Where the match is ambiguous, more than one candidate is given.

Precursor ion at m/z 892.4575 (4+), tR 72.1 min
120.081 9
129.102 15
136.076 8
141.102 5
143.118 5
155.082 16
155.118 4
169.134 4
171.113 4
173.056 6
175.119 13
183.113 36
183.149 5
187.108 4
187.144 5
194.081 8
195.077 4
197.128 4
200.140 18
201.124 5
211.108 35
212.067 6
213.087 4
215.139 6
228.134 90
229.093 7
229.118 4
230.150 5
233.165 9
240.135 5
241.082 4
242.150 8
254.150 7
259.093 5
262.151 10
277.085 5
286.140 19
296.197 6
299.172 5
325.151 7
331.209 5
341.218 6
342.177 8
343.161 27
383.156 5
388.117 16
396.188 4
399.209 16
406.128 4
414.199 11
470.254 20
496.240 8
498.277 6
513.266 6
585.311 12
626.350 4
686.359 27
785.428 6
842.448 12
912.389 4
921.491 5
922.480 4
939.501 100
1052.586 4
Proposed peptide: LNIGDLQVTKETIEDVEEM(ox)LNNLPGVTSVHSR
Certainty: 90%
Modified residues: oxidation on M19
Elemental formula: C151H252N42O55S
Error: +2.1 ppm
Explained intensity: 80%
Backbone bonds with an ion: 14 of 31
Protein: 26S proteasome non-ATPase regulatory subunit 13 (PSMD13, Q9UNM6)
Protein positions: 123-154
Precursor neutral mass: 3565.801 Da
Order not fixed by the main ion series: L1-N2, G4-D5, Q7-N22
Explained peaks: y9 (939.501), b2 (228.134), VT-H2O internal (183.113), b2-NH3 (211.108), y6 (686.359), y9++ (470.254), IGD internal (286.140), a2 (200.140), y3 (399.209), PG internal (155.082), EEM(ox)-H2O internal (388.117), y1 (175.119), y8 (842.448), y5 (585.311), GDLQ internal (414.199), y2 (262.151), b5-NH3 (496.240), LNN internal (342.177), LQ internal (242.150), PGV internal (254.150), NN internal (229.093), y7 (785.428), GD internal (173.056), TI internal (215.139), b5 (513.266), b3 (341.218), y4 (498.277), VT internal (201.124), IG-CO internal (143.118), TI-CO internal (187.144), EE internal (259.093), y9-H2O (921.491), TK internal (230.150), EM(ox) internal (277.085), IG internal (171.113), y10 (1052.586), EEM(ox) internal (406.128), TI-H2O internal (197.128), b6 (626.350), y9-NH3 (922.480), DL internal (229.118), SV internal (187.108), EE-H2O internal (241.082)

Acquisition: Taxonomy: Homo sapiens. The enzyme used for digestion was trypsin. Fragmentation | HCD.